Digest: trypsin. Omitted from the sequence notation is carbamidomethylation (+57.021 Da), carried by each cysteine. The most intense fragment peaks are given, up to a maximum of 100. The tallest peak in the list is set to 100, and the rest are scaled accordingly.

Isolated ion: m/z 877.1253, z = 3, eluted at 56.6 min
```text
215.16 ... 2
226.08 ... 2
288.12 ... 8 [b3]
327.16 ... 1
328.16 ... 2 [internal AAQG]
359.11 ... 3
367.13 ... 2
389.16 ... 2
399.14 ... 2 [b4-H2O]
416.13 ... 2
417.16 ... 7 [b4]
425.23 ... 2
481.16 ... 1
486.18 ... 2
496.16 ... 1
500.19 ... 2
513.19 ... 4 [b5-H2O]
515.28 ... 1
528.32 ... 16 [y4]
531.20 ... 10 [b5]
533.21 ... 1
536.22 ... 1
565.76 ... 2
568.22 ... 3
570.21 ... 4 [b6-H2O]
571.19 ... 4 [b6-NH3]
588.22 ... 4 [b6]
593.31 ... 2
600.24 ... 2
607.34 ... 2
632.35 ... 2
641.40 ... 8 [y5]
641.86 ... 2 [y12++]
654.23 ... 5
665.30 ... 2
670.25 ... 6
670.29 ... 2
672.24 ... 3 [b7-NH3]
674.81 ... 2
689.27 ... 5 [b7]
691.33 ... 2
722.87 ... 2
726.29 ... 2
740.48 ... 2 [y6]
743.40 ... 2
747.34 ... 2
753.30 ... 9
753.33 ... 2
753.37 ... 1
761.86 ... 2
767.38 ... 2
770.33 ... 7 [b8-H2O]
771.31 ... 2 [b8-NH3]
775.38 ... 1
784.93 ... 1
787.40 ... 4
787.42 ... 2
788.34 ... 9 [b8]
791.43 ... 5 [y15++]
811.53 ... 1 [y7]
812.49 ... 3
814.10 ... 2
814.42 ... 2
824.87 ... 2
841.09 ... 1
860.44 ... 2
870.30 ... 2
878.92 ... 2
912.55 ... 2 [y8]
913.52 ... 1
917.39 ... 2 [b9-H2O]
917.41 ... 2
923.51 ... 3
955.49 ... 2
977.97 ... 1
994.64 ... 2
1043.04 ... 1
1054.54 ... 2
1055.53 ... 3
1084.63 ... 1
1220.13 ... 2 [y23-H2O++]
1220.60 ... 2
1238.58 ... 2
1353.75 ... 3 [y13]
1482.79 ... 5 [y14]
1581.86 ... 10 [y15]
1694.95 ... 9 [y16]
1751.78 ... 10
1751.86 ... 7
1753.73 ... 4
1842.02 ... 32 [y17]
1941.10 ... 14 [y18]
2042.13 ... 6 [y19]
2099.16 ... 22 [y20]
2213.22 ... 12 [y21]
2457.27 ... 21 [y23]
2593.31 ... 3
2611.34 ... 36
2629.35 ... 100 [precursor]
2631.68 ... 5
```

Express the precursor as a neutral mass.
A neutral mass of 2628.354 Da follows from (m/z − 1.00728) × 3.

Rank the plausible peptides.
TADENGTVFIVEAAQGNTAVIPQKR (very high, 99%)